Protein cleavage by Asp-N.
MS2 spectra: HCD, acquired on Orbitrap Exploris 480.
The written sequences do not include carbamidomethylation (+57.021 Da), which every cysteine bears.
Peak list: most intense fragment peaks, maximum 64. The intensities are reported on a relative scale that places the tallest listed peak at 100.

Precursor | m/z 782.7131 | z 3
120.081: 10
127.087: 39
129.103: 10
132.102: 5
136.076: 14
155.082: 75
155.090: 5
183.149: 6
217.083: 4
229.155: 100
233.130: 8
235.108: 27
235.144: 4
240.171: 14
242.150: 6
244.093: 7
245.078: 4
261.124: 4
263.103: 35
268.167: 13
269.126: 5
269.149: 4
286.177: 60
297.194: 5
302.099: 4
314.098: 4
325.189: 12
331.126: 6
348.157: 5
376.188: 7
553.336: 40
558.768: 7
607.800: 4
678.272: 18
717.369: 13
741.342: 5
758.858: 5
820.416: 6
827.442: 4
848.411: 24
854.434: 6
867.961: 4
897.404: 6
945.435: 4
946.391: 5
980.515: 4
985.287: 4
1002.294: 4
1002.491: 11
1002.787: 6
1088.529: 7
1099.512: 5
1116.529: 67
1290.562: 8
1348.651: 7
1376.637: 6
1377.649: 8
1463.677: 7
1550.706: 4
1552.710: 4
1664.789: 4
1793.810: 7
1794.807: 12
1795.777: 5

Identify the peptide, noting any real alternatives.
DFLQGRMPGNPYSSNEPGIGPL
P(correct): 0.99

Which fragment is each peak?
{"imm F": 120.08, "PG-28 internal": 127.09, "y1": 132.10, "imm Y": 136.08, "PG internal": 155.08, "y2": 229.16, "PY-28 internal": 233.13, "a2": 235.11, "LQ internal": 242.15, "NE internal": 244.09, "PY internal": 261.12, "b2": 263.10, "y3-18": 268.17, "PGN internal": 269.13, "y3": 286.18, "PGIG internal": 325.19, "SNE internal": 331.13, "PYS internal": 348.16, "b3": 376.19, "y6": 553.34, "b10(2+)": 558.77, "PYSSNE internal": 678.27, "b6": 717.37, "a7": 820.42, "b7": 848.41, "b16(2+)": 897.40, "b9": 1002.49, "a10": 1088.53, "b10-17": 1099.51, "b10": 1116.53, "a12": 1348.65, "b12": 1376.64, "b12 iso1": 1377.65, "b13": 1463.68, "b14": 1550.71, "b16": 1793.81, "b16 iso1": 1794.81}

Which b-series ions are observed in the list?
b2, b3, b6, b7, b9, b10, b12, b13, b14 and b16.